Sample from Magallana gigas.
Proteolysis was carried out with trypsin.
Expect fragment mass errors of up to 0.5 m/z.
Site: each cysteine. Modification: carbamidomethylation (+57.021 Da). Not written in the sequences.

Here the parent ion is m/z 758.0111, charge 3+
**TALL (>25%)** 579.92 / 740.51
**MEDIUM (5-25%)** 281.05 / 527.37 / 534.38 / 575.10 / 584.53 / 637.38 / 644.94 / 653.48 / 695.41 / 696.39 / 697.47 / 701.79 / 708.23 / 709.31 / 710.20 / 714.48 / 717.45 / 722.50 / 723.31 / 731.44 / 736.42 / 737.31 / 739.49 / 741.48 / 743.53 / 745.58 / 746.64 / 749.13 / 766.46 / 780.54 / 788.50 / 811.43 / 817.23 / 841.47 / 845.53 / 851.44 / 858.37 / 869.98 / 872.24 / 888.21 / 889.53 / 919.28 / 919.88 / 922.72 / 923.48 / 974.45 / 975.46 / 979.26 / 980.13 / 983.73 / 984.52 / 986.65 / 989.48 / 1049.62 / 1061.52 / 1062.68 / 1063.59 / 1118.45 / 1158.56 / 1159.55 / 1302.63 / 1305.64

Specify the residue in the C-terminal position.
Arginine (R).

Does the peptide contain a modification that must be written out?
No.

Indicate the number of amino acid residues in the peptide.
Its length is 19 residues.

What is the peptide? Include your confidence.
TVDAHAICDLAMYNYVEMR
Reliability: near certain

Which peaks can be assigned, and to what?
y4 at 534.38; y5 at 697.47; y6 at 811.43; y7 at 974.45; y16++ at 979.26; b7 at 708.23; b11++ at 584.53; b13++ at 731.44; b14++ at 788.50; b15++ at 869.98; b16++ at 919.28; b18++ at 1049.62; y9-H2O++ at 579.92; b13-H2O++ at 722.50; y7 13C at 975.46

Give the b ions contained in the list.
b7, b11, b13, b14, b15, b16 and b18.

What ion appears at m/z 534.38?
That peak, m/z 534.38, is y4: the last 4 residues (VEMR), charge 1+.

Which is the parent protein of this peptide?
Kynurenine 3-monooxygenase (KMO, A0A8W8HU96), residues 348 to 366; the same sequence is also encoded elsewhere (other genes: 1).

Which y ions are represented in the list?
y4, y5, y6, y7 and y16.